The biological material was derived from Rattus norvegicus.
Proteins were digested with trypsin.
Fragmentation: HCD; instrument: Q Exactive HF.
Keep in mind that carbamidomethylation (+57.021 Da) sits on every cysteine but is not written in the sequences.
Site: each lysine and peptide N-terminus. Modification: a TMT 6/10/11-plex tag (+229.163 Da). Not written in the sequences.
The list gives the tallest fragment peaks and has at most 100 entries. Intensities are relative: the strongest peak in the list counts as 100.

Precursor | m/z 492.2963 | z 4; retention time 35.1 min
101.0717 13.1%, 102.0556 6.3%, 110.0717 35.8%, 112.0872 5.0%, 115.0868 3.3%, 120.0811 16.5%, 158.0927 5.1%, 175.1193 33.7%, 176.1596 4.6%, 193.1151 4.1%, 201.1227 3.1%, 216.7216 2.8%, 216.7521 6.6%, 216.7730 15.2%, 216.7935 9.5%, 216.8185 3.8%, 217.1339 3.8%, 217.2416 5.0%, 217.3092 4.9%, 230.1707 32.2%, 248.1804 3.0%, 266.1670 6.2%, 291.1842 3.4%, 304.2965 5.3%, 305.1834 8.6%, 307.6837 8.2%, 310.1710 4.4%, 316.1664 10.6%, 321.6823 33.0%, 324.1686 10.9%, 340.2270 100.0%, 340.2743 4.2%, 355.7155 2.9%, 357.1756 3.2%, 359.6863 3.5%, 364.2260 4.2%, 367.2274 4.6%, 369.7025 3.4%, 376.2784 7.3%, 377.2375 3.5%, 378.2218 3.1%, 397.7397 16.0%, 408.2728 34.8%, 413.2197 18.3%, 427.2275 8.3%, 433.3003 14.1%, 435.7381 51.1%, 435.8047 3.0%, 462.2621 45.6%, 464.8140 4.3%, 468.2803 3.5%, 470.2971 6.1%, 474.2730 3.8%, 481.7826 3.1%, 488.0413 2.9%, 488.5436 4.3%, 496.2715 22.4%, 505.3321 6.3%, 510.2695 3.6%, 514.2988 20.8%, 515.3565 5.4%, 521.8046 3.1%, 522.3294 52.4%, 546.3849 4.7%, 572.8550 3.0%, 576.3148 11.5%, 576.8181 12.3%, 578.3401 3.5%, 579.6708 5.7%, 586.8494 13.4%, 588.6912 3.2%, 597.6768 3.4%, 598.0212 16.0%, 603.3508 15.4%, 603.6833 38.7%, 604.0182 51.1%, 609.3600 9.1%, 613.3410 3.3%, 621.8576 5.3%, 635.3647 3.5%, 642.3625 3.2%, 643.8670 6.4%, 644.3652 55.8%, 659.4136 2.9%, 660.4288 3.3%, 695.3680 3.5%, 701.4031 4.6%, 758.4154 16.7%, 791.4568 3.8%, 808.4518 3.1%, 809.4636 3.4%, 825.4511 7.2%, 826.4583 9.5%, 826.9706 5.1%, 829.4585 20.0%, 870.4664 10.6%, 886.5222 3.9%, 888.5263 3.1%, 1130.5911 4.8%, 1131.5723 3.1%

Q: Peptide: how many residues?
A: Its length is 10 residues.

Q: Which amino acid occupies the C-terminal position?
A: It is arginine (R).

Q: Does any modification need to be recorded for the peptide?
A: No, none.

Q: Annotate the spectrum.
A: 175.1193 y1; 340.2270 y3++; 397.7397 y4++; 462.2621 y5++; 576.3148 y7++; 408.2728 b3++; 464.8140 b4++; 522.3294 b5++; 586.8494 b6++; 644.3652 b7++; 598.0212 b9+++; 158.0927 y1-NH3; 515.3565 y2-NH3; 578.3401 b6-NH3++; 635.3647 b7-H2O++; 488.0413 p-NH3++++; 701.4031 internal KDID; 102.0556 Imm-E; 112.0872 Imm-R-NH3; 120.0811 Imm-F; 230.1707 tag ion; 576.8181 y7++ isotope

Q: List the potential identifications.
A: LKDIDEDFKR (0.99)